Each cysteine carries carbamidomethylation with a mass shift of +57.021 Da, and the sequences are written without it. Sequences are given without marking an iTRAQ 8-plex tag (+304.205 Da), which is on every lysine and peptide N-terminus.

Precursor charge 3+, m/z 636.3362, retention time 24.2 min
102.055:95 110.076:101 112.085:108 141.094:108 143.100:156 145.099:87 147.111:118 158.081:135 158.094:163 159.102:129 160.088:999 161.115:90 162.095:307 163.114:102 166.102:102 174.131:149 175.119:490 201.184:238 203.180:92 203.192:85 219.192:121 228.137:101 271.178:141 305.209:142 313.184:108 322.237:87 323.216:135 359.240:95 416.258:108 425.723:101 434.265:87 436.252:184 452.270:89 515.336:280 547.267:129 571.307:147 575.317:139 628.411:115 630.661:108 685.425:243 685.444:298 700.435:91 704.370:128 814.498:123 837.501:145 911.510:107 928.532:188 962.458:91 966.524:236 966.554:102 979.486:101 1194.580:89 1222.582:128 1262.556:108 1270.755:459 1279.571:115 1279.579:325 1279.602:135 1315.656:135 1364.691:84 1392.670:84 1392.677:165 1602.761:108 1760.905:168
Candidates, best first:
1. MREEENEGIVQLR, 0.99
PTMs: only the fixed ones
Elemental formula: C72[13C]7H135N24[15N]O27S
Calculated monoisotopic mass: 1905.9885 Da
Bonds covered: 10 of 12
Protein's organism: Mus musculus
Measured neutral mass: 1905.987 Da
Residues the ladder does not order: Q11-L12
Ions assigned:
* 102.06 = imm(E)
* 112.09 = imm(R-NH3)
* 158.09 = y1-NH3
* 175.12 = y1
* 271.18 = y2-NH3
* 416.26 = y3
* 425.72 = b4^2+
* 436.25 = b1
* 515.34 = y4
* 547.27 = b6^2+
* 575.32 = b2-NH3
* 628.41 = y5
* 630.66 = precursor-NH3^3+
* 685.44 = y6
* 704.37 = b3-NH3
* 911.51 = y8-NH3
* 928.53 = y8
* 962.46 = b5-NH3
* 979.49 = b5
* 1194.58 = a7
* 1222.58 = b7
* 1262.56 = b8-NH3
* 1279.58 = b8
* 1315.66 = y11
* 1392.67 = b9
* 1602.76 = b11-NH3

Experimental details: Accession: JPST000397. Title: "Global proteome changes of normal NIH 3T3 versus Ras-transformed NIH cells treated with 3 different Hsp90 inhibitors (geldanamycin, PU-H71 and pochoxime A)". The biological source of the sample is Mus musculus. Recorded for this sample: material: cultured fibroblast cells; time: 24 h treatment; medium: DMEM with 10% fetal bovine serum; mixed in run: normal NIH-3T3 and Ras-transformed NIH-3T3 cells treated with vehicle (DMSO), geldanamycin, PU-H71 or pochoxime A. The digestion used trypsin. Instrument = TripleTOF 5600.